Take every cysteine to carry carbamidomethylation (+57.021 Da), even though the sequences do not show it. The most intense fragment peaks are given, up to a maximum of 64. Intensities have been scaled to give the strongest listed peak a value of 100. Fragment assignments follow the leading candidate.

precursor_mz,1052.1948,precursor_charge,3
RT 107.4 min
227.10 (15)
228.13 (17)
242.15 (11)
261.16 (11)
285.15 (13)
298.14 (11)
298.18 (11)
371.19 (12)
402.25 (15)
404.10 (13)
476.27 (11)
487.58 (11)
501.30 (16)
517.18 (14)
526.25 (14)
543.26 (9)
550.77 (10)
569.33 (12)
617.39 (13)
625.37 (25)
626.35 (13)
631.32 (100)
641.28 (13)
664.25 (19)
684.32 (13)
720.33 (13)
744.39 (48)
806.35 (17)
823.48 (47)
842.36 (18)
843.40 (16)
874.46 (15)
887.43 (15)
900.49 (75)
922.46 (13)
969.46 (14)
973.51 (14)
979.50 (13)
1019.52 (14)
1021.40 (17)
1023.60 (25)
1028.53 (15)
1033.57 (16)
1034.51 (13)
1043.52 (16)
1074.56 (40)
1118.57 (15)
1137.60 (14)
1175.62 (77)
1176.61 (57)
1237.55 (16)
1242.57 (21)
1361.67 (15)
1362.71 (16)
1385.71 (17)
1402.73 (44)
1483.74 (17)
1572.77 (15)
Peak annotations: y3 402.25; y6 631.32; y7 744.39; y9 900.49; y10 1028.53; y11 1175.62; y13 1402.73; b8 842.36; y13-NH3 1385.71; IGG internal 228.13; QGV internal 285.15; PEA internal 298.14; PVT internal 298.18; QEI internal 371.19; PVTEQE internal 684.32
Best match: SNPEATNQPVTEQEILNIFQGVIGGDNIR at M+1 (prob. 45%); alternatively SNPEATNQPVTEQ[Deamidated]EILNIFQGVIGGDNIR (prob. 35%); alternatively none of these (prob. 20%)
From protein: Integrator complex subunit 2 (INTS2, Q9H0H0); Position in protein: 610-638; Neutral mass: 3153.563 Da (M+1 peak)

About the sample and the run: Taxonomy: Homo sapiens. Sample details: material: lung tissue; clinical group: lung adenocarcinoma tumor; method: nanoLC-MS/MS, Q Exactive Plus, data-dependent, label-free. The digesting enzyme was trypsin. For these spectra the fragmentation method was HCD.